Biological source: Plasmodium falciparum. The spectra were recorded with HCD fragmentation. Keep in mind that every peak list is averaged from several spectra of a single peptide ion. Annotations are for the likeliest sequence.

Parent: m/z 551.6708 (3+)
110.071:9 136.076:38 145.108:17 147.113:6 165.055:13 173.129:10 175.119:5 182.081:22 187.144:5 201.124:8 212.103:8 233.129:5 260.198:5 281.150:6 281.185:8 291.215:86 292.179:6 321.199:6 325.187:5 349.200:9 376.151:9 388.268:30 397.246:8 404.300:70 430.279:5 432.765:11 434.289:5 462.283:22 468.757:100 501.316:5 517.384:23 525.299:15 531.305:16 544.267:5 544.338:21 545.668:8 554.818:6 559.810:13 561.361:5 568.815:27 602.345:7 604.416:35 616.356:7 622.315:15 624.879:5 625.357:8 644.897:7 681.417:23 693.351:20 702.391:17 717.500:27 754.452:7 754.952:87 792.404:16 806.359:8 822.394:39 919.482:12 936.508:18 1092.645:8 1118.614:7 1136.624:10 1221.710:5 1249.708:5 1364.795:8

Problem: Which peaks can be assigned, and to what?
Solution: {"291.215": "y1 +K(+144.10)", "404.300": "y2 +L", "517.384": "y3 +L", "604.416": "y4 +S", "717.500": "y5 +L", "1092.645": "y8 +PYD", "624.879": "y9^2 +R", "681.417": "y10^2 +I", "292.179": "b1 +(+144.10)-F", "561.361": "b3 +IR", "281.185": "b3^2", "936.508": "b6 +PYD", "468.757": "b6^2", "525.299": "b7^2 +L", "1136.624": "b8 +S", "568.815": "b8^2", "1249.708": "b9 +L", "625.357": "b9^2", "544.338": "b3-NH3", "321.199": "b4-NH3^2", "919.482": "b6-NH3", "1118.614": "b8-H2O", "559.810": "b8-H2O^2", "616.356": "b9-H2O^2", "1221.710": "a9", "545.668": "parent-H2O^3", "173.129": "int LS-CO", "201.124": "int LS", "376.151": "int PYD", "136.076": "imm. Y", "145.108": "intact tag"}

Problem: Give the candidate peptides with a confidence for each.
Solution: (+144.10)-FIRPYDLSLLK(+144.10), high

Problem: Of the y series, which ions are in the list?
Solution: y1, y2, y3, y4, y5, y8, y9 and y10.

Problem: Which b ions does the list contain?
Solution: b1, b3, b6, b7, b8 and b9.

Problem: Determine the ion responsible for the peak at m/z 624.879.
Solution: The ion y9^2 gives the peak at m/z 624.879; it corresponds to the last 9 residues (RPYDLSLLK), charge 2+.